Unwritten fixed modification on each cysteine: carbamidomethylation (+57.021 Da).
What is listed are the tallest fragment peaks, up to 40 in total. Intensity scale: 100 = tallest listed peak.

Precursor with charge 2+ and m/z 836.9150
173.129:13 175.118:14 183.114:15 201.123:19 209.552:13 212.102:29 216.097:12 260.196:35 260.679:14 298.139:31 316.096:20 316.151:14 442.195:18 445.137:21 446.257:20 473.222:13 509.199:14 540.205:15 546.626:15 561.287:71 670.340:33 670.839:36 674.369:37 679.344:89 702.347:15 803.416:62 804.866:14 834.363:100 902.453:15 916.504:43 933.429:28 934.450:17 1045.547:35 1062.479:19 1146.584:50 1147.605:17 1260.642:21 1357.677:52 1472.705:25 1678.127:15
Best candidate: VTDPNTEIEIN[+0.9840]GELK
Confidence: 0.99
Close rivals: n/a
Calculated mass: 1671.8203 Da; Precursor mass error: -2.9 ppm; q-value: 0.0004; Precursor neutral mass: 1671.815 Da; Residues the ladder does not order: V1-T2, G12-E13, L14-K15
Ion assignments: a2 (173.129) | b2-H2O (183.114) | b2 (201.123) | internal-PN (212.102) | internal-NT (216.097) | y2 (260.196) | b3-H2O (298.139) | b3 (316.151) | internal-PNTE (442.195) | y4 (446.257) | internal-TEIE (473.222) | y5 (561.287) | y12-H2O^2+ (670.340) | y12-NH3^2+ (670.839) | y6 (674.369) | y12^2+ (679.344) | y7 (803.416) | y8 (916.504) | y9 (1045.547) | y10 (1146.584) | y11 (1260.642) | y12 (1357.677) | y13 (1472.705)

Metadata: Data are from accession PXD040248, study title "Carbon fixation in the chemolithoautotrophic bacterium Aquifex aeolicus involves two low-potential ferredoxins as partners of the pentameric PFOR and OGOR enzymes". In terms of species, the sample is from Aquifex aeolicus. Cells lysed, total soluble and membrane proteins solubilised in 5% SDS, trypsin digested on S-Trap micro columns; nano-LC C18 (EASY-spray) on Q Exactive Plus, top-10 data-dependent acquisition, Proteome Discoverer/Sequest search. Experimental condition: strain: VF5; material: cells; medium: SME mineral medium with thiosulfate under H2/CO2; time: late exponential phase; extract: total protein extract (5% SDS), S-Trap digestion. The sample was digested using trypsin. MS2 fragmentation method: HCD.